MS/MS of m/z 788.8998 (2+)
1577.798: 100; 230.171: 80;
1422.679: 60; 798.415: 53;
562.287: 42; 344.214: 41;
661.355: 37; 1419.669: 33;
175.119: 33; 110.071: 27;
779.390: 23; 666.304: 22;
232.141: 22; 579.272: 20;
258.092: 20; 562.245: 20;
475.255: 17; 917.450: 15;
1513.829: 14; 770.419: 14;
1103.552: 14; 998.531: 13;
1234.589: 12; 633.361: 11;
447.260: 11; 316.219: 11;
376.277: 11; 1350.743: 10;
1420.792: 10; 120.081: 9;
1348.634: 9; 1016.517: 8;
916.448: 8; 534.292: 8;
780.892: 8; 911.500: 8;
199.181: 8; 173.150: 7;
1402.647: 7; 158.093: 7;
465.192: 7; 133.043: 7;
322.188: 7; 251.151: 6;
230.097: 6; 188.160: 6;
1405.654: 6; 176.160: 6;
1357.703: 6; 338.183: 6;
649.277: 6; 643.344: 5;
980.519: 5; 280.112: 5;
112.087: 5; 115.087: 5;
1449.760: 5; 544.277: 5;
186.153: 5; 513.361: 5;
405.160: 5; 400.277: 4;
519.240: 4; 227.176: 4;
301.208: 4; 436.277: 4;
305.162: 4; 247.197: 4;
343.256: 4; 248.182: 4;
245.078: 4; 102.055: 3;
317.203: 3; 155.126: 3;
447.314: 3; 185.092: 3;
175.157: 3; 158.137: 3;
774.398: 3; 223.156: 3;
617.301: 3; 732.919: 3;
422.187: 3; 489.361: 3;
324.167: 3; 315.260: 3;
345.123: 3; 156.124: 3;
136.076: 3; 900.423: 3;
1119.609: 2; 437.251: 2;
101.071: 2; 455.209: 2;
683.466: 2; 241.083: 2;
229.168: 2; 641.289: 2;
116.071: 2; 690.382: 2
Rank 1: [TMT6plex]-NMSVHLSPC[Carbamidomethyl]FR
Confidence in the match: 99%
Also possible: none
Chemical formula: C65[13C]4H110N19[15N]O18S2 | Theoretical neutral mass: 1575.7853 Da | Precursor error: -0.2 ppm | Share of listed intensity explained: 56% | Bonds covered: 9 of 10 | Taxon: Homo sapiens
Peak identities:
* 230.171 = cleaved tag
* 798.415 = b5
* 562.287 = b3
* 344.214 = b1
* 661.355 = b4
* 175.119 = y1
* 110.071 = Imm-H
* 779.390 = y6
* 666.304 = y5
* 579.272 = y4
* 258.092 = PC[Carbamidomethyl] internal
* 562.245 = y4-NH3
* 475.255 = b2
* 770.419 = a5
* 998.531 = b7
* 633.361 = a4
* 447.260 = a2
* 316.219 = a1
* 120.081 = Imm-F
* 916.448 = y7
* 534.292 = a3
* 911.500 = b6
* 158.093 = y1-NH3
* 465.192 = y3-NH3
* 133.043 = Imm-C(cam)
* 322.188 = y2
* 251.151 = HL internal
* 230.097 = PC[Carbamidomethyl]-CO internal
* 338.183 = HLS internal
* 649.277 = y5-NH3
* 643.344 = b4-H2O
* 980.519 = b7-H2O
* 112.087 = Imm-R-NH3
* 544.277 = b3-H2O
* 405.160 = PC[Carbamidomethyl]F internal
* 305.162 = y2-NH3
* 185.092 = SP internal
* 223.156 = HL-CO internal
* 617.301 = y10 2+
* 324.167 = SVH internal
* 345.123 = SPC[Carbamidomethyl] internal
* 437.251 = SVHL internal
* 455.209 = MSVH internal

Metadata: The sample originates from Homo sapiens. Digested with trypsin. Instrument | Q Exactive HF-X. The peak lists were processed by MaxQuant, which moves fragments of known charge to their 1+ m/z.